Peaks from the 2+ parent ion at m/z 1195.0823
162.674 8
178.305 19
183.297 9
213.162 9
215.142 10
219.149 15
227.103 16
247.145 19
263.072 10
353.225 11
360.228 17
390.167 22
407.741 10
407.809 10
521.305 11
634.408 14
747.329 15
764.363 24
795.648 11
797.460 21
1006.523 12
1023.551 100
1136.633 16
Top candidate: VFIM(+15.99)DNC(+57.02)EDIIPEYLNFIK 90%
Mods: oxidation on M4 and carbamidomethylation on C7; Chemical formula: C109H165N23O33S2; Theoretical neutral mass: 2388.1382 Da; Error: +5.0 ppm; Matched intensity: 69%; Bonds covered: 6 of 18; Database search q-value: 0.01; Stretches of unproven order: V1-F2, M4-I10, P12-E13, Y14-L15, N16-K19
Interpreted peaks: y4 at 521.305, y6 +YL at 797.460, y8 +PE at 1023.551, y9 +I at 1136.633, b2 +VF at 247.145, b3 +I at 360.228, y8-NH3 at 1006.523, a2 at 219.149, int(PE) at 227.103, int(M(+15.99)D) at 263.072, int(PEY) at 390.167, int(PEYLNF) at 764.363

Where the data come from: The proteins had been digested by trypsin. Mass spectrometer: Orbitrap Fusion Lumos.